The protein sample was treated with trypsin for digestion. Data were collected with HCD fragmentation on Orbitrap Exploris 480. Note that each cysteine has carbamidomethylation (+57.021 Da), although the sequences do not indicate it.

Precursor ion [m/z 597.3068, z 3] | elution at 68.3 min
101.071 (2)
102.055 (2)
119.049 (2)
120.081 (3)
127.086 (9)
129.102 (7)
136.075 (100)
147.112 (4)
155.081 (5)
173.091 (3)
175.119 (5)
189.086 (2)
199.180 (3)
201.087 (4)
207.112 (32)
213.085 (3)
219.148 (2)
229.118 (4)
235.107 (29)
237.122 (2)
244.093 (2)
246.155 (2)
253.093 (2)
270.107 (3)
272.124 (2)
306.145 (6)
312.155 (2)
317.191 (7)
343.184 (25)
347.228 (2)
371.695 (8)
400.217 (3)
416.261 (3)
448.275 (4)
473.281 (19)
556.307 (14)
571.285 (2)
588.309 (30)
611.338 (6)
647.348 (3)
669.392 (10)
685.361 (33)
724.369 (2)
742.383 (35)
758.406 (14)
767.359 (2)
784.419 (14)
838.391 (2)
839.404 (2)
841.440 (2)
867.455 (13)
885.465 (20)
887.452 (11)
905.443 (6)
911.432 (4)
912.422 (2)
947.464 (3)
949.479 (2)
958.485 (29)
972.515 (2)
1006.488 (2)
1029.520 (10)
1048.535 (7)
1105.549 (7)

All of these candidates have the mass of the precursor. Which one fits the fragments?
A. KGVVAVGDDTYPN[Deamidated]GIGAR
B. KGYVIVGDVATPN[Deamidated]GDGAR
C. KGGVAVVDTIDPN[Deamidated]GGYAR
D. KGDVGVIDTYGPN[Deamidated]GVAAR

It is D, KGDVGVIDTYGPN[Deamidated]GVAAR.

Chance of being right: 0.99
Interpreted peaks:
127.09  internal GP-CO
136.08  imm. Y
155.08  internal GP
175.12  y1
213.09  internal PN[Deamidated]
229.12  internal ID
246.16  y2
270.11  internal GPN[Deamidated]
272.12  internal GDV
317.19  y3
343.18  y7++
371.70  y8++
400.22  b4
416.26  y4
473.28  y5
556.31  b6
571.29  y6-NH3
588.31  y6
669.39  b7
685.36  y7
742.38  y8
784.42  b8
867.46  b9-H2O
885.47  b9
905.44  y9
1006.49  y10
1048.54  b10
1105.55  b11